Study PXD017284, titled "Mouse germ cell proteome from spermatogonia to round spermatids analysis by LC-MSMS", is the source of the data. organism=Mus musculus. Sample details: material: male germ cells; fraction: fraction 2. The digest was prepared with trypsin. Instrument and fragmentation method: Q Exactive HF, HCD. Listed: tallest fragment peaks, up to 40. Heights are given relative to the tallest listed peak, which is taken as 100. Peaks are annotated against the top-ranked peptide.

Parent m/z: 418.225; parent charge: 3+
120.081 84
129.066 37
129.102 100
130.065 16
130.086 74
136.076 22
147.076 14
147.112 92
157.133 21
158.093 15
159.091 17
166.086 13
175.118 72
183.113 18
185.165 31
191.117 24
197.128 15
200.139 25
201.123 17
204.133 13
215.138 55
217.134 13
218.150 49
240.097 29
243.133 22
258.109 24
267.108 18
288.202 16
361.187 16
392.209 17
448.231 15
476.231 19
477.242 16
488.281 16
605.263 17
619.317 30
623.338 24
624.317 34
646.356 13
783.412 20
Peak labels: y1 +K = 147.112 | y2 +A = 218.150 | y5 +EWL = 646.356 | y6 +H = 783.412 | y6^2 = 392.209 | b2 +LE = 243.133 | y1-H2O = 129.102 | y1-NH3 = 130.086 | y2-H2O = 200.139 | y2-NH3 = 201.123 | a2 = 215.138 | immonium W = 159.091
Proposed peptide: LEQVHEWLAK
Probability: 99%
Modifications: none
Cleavages seen: 5 of 9
Protein: NFX1-type zinc finger-containing protein 1 (Znfx1, Q8R151)
Species: Mus musculus
Measured neutral mass: 1251.653 Da